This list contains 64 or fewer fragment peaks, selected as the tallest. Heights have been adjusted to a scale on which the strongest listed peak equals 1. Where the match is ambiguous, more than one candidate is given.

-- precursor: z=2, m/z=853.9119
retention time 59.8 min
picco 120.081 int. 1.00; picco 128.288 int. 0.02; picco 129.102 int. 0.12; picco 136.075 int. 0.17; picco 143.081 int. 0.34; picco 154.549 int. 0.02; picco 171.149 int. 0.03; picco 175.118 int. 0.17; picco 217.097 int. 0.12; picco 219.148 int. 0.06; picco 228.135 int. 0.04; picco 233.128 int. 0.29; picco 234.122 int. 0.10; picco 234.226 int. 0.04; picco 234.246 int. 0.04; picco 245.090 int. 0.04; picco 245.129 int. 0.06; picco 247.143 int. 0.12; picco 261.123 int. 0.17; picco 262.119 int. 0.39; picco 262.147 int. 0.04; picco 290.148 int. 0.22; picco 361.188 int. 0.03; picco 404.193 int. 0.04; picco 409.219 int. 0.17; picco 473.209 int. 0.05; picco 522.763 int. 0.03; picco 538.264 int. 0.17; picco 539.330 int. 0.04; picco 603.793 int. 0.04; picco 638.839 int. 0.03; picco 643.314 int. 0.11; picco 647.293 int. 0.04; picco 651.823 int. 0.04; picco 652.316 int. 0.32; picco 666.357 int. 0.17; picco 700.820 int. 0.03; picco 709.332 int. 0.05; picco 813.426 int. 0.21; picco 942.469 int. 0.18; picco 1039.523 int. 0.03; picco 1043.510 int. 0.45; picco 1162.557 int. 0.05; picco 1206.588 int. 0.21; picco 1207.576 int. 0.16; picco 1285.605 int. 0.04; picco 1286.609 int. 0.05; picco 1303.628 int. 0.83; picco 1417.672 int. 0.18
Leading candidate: (carb)-VFNPYTEFKEFSR (confidence 0.99)
Intensity explained: 85%; From protein: EF-hand domain-containing protein D2 (EFHD2, Q96C19); Position in protein: 79-91; Taxon: Homo sapiens; Measured neutral mass: 1705.809 Da; Residues whose order the peaks leave open: none
Assignments: 175.118 (y1); 262.147 (y2); 409.219 (y3); 538.264 (y4); 666.357 (y5); 813.426 (y6); 942.469 (y7); 1043.510 (y8); 1206.588 (y9); 603.793 (y9^2); 1303.628 (y10); 652.316 (y10^2); 1417.672 (y11); 709.332 (y11^2); 143.081 (b1); 290.148 (b2); 404.193 (b3); 245.129 (y2-NH3); 1285.605 (y10-H2O); 1286.609 (y10-NH3); 643.314 (y10-H2O^2); 700.820 (y11-NH3^2); 647.293 (b5-NH3); 233.128 (PY-CO internal); 234.122 (FN-CO internal); 261.123 (PY internal); 262.119 (FN internal); 120.081 (Imm-F); 136.075 (Imm-Y)

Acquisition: Organism: Homo sapiens. The peptides result from digestion with trypsin. The spectra were recorded with HCD fragmentation.